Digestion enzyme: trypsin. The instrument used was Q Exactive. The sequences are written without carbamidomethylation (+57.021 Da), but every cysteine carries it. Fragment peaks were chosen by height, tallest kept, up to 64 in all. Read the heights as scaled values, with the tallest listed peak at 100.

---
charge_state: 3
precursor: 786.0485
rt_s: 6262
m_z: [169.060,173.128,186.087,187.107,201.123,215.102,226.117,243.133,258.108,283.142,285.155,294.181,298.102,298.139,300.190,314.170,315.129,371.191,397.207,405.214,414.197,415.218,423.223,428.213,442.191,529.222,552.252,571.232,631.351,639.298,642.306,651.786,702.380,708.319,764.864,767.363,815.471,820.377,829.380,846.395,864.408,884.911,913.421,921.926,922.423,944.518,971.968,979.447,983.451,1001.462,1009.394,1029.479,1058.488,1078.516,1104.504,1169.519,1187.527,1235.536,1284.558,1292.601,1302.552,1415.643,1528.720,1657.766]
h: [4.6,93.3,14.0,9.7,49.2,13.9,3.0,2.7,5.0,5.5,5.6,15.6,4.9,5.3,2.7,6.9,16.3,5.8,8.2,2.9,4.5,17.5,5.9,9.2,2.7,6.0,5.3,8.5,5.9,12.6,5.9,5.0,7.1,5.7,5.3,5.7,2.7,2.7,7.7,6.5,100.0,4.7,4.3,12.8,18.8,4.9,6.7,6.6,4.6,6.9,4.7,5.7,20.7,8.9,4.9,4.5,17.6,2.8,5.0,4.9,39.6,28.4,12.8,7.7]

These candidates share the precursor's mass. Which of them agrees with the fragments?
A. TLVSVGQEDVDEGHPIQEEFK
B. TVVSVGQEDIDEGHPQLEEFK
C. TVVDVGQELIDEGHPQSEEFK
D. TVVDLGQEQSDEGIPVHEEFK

Answer: C (TVVDVGQELIDEGHPQSEEFK). Ion types: b and y; matched: 3 for A, 7 for B, 21 for C and 6 for D.

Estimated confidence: almost certain, 99%
Fragment matches:
173.128 a2
186.087 int(GQ)
187.107 int(VD-CO)
201.123 b2
215.102 int(VD)
226.117 int(PQ)
243.133 int(EL)
258.108 int(QE)
285.155 int(VGQ)
294.181 y2
300.190 b3
314.170 int(VVD)
315.129 int(GQE)
371.191 int(QEL)
397.207 b4-H2O
405.214 y3-H2O
414.197 int(VGQE)
415.218 b4
423.223 y3
428.213 int(GQEL)
442.191 int(PQSE)
571.232 int(PQSEE)
639.298 y5
651.786 y11(2+)
708.319 y12(2+)
764.864 y13(2+)
767.363 y6
820.377 y14-H2O(2+)
829.380 y14(2+)
846.395 y7-H2O
864.408 y7
884.911 y15-NH3(2+)
913.421 y16-NH3(2+)
921.926 y16(2+)
922.423 y16(2+) 13C
983.451 y8-H2O
1001.462 y8
1058.488 y9
1078.516 y19(2+)
1169.519 y10-H2O
1187.527 y10
1284.558 y11-H2O
1302.552 y11
1415.643 y12
1528.720 y13
1657.766 y14